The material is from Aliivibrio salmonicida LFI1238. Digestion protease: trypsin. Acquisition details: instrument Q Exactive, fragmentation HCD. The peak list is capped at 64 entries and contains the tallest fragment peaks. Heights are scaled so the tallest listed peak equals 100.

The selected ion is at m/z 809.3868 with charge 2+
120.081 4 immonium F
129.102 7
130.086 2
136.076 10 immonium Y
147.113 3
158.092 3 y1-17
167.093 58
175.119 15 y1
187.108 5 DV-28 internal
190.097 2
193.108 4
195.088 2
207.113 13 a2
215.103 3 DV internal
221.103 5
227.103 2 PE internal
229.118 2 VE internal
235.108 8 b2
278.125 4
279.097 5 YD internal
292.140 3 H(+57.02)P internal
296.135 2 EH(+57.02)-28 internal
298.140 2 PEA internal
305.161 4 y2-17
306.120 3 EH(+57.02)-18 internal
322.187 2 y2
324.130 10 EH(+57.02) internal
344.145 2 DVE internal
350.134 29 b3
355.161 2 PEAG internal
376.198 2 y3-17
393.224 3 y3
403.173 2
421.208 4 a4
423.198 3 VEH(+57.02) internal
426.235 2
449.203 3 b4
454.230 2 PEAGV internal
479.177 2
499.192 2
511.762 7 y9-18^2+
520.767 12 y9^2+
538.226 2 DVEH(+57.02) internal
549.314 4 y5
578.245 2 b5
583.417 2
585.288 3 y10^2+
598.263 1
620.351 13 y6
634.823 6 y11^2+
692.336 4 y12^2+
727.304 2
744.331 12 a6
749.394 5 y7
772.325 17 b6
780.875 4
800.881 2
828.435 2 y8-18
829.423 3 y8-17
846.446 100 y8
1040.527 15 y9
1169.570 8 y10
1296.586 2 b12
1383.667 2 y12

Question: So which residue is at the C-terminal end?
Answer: That is arginine (R).

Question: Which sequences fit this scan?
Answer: AYDVEH(+57.02)PEAGVAFR - fairly confident

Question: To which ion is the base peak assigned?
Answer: mz=846.446; ion=y8; description=the last 8 residues (PEAGVAFR), charge 1+